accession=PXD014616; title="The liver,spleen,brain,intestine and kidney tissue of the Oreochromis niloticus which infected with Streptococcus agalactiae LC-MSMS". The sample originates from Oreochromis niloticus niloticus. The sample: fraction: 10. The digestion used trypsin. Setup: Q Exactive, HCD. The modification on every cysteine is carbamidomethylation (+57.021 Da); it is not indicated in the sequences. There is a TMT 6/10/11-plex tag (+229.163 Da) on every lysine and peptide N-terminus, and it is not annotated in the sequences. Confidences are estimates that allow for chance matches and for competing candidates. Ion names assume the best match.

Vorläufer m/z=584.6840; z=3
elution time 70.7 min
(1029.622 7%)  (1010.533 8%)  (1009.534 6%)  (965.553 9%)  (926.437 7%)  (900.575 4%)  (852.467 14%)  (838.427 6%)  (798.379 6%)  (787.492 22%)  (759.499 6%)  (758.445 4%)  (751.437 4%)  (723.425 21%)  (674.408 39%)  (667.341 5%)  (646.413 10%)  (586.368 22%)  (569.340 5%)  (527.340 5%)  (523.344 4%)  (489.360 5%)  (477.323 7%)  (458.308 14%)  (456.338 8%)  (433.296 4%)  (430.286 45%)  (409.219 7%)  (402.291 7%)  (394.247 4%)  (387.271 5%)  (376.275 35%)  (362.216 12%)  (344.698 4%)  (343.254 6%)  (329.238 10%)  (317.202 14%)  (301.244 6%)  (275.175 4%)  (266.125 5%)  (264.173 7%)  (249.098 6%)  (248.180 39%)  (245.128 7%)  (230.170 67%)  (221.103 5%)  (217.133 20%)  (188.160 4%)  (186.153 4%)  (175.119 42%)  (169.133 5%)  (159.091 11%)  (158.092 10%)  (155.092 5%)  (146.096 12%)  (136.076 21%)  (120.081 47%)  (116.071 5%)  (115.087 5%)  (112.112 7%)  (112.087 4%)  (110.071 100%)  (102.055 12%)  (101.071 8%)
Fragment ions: 175.119 is y1, 387.271 is y3, 458.308 is y4, 586.368 is y5, 723.425 is y6, 362.216 is y6^2, 852.467 is y7, 965.553 is y8, 317.202 is b1, 430.286 is b2, 527.340 is b3, 674.408 is b4, 787.492 is b5, 900.575 is b6, 1029.622 is b7, 158.092 is y1-17, 569.340 is y5-17, 402.291 is a2, 646.413 is a4, 759.499 is a5, 217.133 is int. PF-28, 245.128 is int. PF, 266.125 is int. HQ, 101.071 is immonium Q, 102.055 is immonium E, 110.071 is immonium H, 112.087 is immonium R-17, 120.081 is immonium F, 230.170 is whole tag
Interpretation: SLPFLLEHQALVR
Est. probability: 99%
Modifications: only the fixed ones | Molecular formula: C79[13C]4H135N20[15N]O20 | Share of listed intensity explained: 67% | Cleavages seen: 11 of 12 | Protein: Putative protein-lysine deacylase ABHD14B (ABHD14B, I3J848) | Precursor neutral mass: 1751.030 Da